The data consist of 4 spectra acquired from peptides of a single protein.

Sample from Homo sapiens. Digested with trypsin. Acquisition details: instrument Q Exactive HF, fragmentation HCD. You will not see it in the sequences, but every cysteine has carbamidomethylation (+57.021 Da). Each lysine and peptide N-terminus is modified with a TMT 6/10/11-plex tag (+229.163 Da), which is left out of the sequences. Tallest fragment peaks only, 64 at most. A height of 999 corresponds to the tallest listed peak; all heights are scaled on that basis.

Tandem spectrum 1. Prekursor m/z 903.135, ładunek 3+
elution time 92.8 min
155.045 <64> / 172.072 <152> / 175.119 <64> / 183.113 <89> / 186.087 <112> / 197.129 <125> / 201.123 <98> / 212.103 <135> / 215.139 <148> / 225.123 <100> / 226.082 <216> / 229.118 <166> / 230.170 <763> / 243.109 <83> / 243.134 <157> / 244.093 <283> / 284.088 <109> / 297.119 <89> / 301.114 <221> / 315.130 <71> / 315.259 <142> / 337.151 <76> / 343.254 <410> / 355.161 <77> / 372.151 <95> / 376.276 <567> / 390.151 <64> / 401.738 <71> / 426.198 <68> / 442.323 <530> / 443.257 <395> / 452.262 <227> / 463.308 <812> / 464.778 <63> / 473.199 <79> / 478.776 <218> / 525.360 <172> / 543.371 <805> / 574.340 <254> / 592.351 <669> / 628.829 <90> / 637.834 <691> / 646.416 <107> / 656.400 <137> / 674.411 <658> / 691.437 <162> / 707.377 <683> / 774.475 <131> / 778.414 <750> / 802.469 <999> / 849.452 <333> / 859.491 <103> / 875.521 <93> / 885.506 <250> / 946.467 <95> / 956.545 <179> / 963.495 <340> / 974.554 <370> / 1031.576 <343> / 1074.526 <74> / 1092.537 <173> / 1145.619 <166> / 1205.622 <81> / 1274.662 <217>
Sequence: LVTMQTAGNEVELENAADESK
Conf.: very strong
Marked peaks:
155.045 <64> = ? / 172.072 <152> = int GN / 175.119 <64> = ? / 183.113 <89> = int VT-H2O / 186.087 <112> = int NA / 197.129 <125> = ? / 201.123 <98> = int VT / 212.103 <135> = ? / 215.139 <148> = int EL-CO / 225.123 <100> = int EL-H2O / 226.082 <216> = int NE-H2O / 229.118 <166> = int EV / 230.170 <763> = whole tag / 243.109 <83> = int AGN / 243.134 <157> = int EL / 244.093 <283> = int NE / 284.088 <109> = ? / 297.119 <89> = int ENA-H2O / 301.114 <221> = int GNE / 315.130 <71> = int ENA / 315.259 <142> = a1 / 337.151 <76> = ? / 343.254 <410> = b1 / 355.161 <77> = ? / 372.151 <95> = int AGNE / 376.276 <567> = y1 / 390.151 <64> = ? / 401.738 <71> = ? / 426.198 <68> = ? / 442.323 <530> = b2 / 443.257 <395> = ? / 452.262 <227> = ? / 463.308 <812> = y2 / 464.778 <63> = ? / 473.199 <79> = ? / 478.776 <218> = ? / 525.360 <172> = b3-H2O / 543.371 <805> = b3 / 574.340 <254> = y3-H2O / 592.351 <669> = y3 / 628.829 <90> = ? / 637.834 <691> = ? / 646.416 <107> = a4 / 656.400 <137> = b4-H2O / 674.411 <658> = b4 / 691.437 <162> = ? / 707.377 <683> = y4 / 774.475 <131> = a5 / 778.414 <750> = y5 / 802.469 <999> = b5 / 849.452 <333> = y6 / 859.491 <103> = ? / 875.521 <93> = ? / 885.506 <250> = b6-H2O / 946.467 <95> = y7-NH3 / 956.545 <179> = b7-H2O / 963.495 <340> = y7 / 974.554 <370> = b7 / 1031.576 <343> = b8 / 1074.526 <74> = y8-H2O / 1092.537 <173> = y8 / 1145.619 <166> = b9 / 1205.622 <81> = y9 / 1274.662 <217> = b10

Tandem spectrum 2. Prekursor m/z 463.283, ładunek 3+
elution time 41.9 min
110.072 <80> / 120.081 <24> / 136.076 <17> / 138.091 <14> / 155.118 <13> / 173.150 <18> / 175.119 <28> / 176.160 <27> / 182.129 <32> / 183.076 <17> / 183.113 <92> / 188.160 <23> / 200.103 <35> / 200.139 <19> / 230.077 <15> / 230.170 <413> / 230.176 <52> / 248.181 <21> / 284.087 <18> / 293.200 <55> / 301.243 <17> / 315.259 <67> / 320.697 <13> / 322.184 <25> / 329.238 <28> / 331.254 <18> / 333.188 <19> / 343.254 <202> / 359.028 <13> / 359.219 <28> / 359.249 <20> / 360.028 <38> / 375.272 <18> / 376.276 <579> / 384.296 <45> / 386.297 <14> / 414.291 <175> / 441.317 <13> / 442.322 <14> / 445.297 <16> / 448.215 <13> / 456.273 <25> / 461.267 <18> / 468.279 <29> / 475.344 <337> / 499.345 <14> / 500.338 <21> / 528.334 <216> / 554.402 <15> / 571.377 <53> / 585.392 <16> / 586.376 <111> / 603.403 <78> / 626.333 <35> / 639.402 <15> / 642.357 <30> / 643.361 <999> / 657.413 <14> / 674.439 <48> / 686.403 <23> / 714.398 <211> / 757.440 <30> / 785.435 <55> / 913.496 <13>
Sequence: LANDAAQVK
Conf.: very strong
Marked peaks:
110.072 <80> = ? / 120.081 <24> = ? / 136.076 <17> = ? / 138.091 <14> = ? / 155.118 <13> = ? / 173.150 <18> = ? / 175.119 <28> = ? / 176.160 <27> = ? / 182.129 <32> = ? / 183.076 <17> = ? / 183.113 <92> = ? / 188.160 <23> = ? / 200.103 <35> = int AQ / 200.139 <19> = ? / 230.077 <15> = int ND / 230.170 <413> = whole tag / 230.176 <52> = ? / 248.181 <21> = ? / 284.087 <18> = ? / 293.200 <55> = ? / 301.243 <17> = ? / 315.259 <67> = a1 / 320.697 <13> = ? / 322.184 <25> = ? / 329.238 <28> = ? / 331.254 <18> = ? / 333.188 <19> = ? / 343.254 <202> = b1 / 359.028 <13> = ? / 359.219 <28> = ? / 359.249 <20> = y1-NH3 / 360.028 <38> = ? / 375.272 <18> = ? / 376.276 <579> = y1 / 384.296 <45> = ? / 386.297 <14> = a2 / 414.291 <175> = b2 / 441.317 <13> = ? / 442.322 <14> = ? / 445.297 <16> = ? / 448.215 <13> = ? / 456.273 <25> = ? / 461.267 <18> = ? / 468.279 <29> = ? / 475.344 <337> = y2 / 499.345 <14> = ? / 500.338 <21> = a3 / 528.334 <216> = b3 / 554.402 <15> = ? / 571.377 <53> = ? / 585.392 <16> = y3-H2O / 586.376 <111> = y3-NH3 / 603.403 <78> = y3 / 626.333 <35> = b4-NH3 / 639.402 <15> = ? / 642.357 <30> = ? / 643.361 <999> = b4 / 657.413 <14> = y4-NH3 / 674.439 <48> = y4 / 686.403 <23> = a5 / 714.398 <211> = b5 / 757.440 <30> = a6 / 785.435 <55> = b6 / 913.496 <13> = b7

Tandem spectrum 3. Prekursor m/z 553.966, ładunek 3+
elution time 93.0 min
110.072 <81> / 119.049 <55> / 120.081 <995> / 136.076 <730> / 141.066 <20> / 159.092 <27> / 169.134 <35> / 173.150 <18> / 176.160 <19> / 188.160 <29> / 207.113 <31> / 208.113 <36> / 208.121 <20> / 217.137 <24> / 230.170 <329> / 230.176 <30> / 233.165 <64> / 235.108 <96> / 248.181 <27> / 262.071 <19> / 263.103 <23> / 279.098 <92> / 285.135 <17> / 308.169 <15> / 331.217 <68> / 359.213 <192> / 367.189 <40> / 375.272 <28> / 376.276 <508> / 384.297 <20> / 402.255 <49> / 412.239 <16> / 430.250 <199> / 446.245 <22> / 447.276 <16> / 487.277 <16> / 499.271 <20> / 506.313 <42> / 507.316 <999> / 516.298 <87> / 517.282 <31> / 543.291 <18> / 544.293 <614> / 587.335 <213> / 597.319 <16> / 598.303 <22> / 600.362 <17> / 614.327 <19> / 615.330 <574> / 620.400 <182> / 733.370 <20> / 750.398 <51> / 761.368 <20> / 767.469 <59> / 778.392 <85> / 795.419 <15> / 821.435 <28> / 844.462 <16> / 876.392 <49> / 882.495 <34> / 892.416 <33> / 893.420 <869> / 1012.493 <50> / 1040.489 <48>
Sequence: EANAYDFIMK
Conf.: very strong
Marked peaks:
110.072 <81> = ? / 119.049 <55> = ? / 120.081 <995> = Imm-F / 136.076 <730> = Imm-Y / 141.066 <20> = ? / 159.092 <27> = ? / 169.134 <35> = ? / 173.150 <18> = ? / 176.160 <19> = ? / 188.160 <29> = ? / 207.113 <31> = int AY-CO / 208.113 <36> = ? / 208.121 <20> = ? / 217.137 <24> = ? / 230.170 <329> = whole tag / 230.176 <30> = ? / 233.165 <64> = ? / 235.108 <96> = int AY / 248.181 <27> = ? / 262.071 <19> = ? / 263.103 <23> = int DF / 279.098 <92> = int YD / 285.135 <17> = ? / 308.169 <15> = ? / 331.217 <68> = a1 / 359.213 <192> = b1 / 367.189 <40> = ? / 375.272 <28> = ? / 376.276 <508> = y1 / 384.297 <20> = ? / 402.255 <49> = a2 / 412.239 <16> = b2-H2O / 430.250 <199> = b2 / 446.245 <22> = ? / 447.276 <16> = ? / 487.277 <16> = ? / 499.271 <20> = ? / 506.313 <42> = ? / 507.316 <999> = y2 / 516.298 <87> = a3 / 517.282 <31> = ? / 543.291 <18> = ? / 544.293 <614> = b3 / 587.335 <213> = a4 / 597.319 <16> = b4-H2O / 598.303 <22> = b4-NH3 / 600.362 <17> = ? / 614.327 <19> = ? / 615.330 <574> = b4 / 620.400 <182> = y3 / 733.370 <20> = ? / 750.398 <51> = a5 / 761.368 <20> = b5-NH3 / 767.469 <59> = y4 / 778.392 <85> = b5 / 795.419 <15> = ? / 821.435 <28> = ? / 844.462 <16> = ? / 876.392 <49> = b6-NH3 / 882.495 <34> = y5 / 892.416 <33> = ? / 893.420 <869> = b6 / 1012.493 <50> = a7 / 1040.489 <48> = b7

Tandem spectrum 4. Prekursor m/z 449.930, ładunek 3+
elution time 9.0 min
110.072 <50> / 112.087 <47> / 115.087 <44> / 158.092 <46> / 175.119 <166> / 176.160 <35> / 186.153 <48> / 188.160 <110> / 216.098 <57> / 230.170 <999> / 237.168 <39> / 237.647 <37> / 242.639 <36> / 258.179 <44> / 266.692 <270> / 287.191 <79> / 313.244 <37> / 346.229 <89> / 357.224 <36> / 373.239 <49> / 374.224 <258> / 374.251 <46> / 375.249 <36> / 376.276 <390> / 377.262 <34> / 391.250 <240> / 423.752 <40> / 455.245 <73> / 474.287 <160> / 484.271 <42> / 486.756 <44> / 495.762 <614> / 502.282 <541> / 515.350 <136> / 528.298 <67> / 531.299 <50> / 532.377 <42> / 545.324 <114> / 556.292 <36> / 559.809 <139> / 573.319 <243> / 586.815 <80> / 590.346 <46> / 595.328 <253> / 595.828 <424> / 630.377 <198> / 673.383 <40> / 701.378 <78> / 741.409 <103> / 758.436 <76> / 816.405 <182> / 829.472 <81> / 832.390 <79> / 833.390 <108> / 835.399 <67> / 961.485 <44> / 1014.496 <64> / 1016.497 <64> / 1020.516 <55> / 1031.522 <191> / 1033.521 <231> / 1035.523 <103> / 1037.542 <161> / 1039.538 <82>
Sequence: GSQAQDRK
Conf.: very strong
Marked peaks:
110.072 <50> = ? / 112.087 <47> = Imm-R-NH3 / 115.087 <44> = ? / 158.092 <46> = ? / 175.119 <166> = ? / 176.160 <35> = ? / 186.153 <48> = ? / 188.160 <110> = ? / 216.098 <57> = ? / 230.170 <999> = whole tag / 237.168 <39> = ? / 237.647 <37> = ? / 242.639 <36> = ? / 258.179 <44> = y2-NH3++ / 266.692 <270> = y2++ / 287.191 <79> = b1 / 313.244 <37> = ? / 346.229 <89> = a2 / 357.224 <36> = ? / 373.239 <49> = ? / 374.224 <258> = b2 / 374.251 <46> = ? / 375.249 <36> = ? / 376.276 <390> = y1 / 377.262 <34> = ? / 391.250 <240> = ? / 423.752 <40> = y5++ / 455.245 <73> = ? / 474.287 <160> = a3 / 484.271 <42> = b3-H2O / 486.756 <44> = b7++ / 495.762 <614> = ? / 502.282 <541> = b3 / 515.350 <136> = y2-NH3 / 528.298 <67> = ? / 531.299 <50> = y7++ / 532.377 <42> = y2 / 545.324 <114> = a4 / 556.292 <36> = b4-NH3 / 559.809 <139> = ? / 573.319 <243> = b4 / 586.815 <80> = ? / 590.346 <46> = ? / 595.328 <253> = ? / 595.828 <424> = ? / 630.377 <198> = y3-NH3 / 673.383 <40> = a5 / 701.378 <78> = b5 / 741.409 <103> = ? / 758.436 <76> = y4-NH3 / 816.405 <182> = b6 / 829.472 <81> = y5-NH3 / 832.390 <79> = ? / 833.390 <108> = ? / 835.399 <67> = ? / 961.485 <44> = ? / 1014.496 <64> = ? / 1016.497 <64> = ? / 1020.516 <55> = ? / 1031.522 <191> = ? / 1033.521 <231> = ? / 1035.523 <103> = ? / 1037.542 <161> = ? / 1039.538 <82> = ?

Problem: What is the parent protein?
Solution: ATP-dependent translocase ABCB1 (ABCB1, P08183).

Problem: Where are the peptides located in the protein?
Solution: EANAYDFIMK (506-515), LVTMQTAGNEVELENAADESK (625-645), GSQAQDRK (674-681), LANDAAQVK (818-826).

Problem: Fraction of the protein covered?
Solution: Coverage by residue: 48 of 1280 (4%).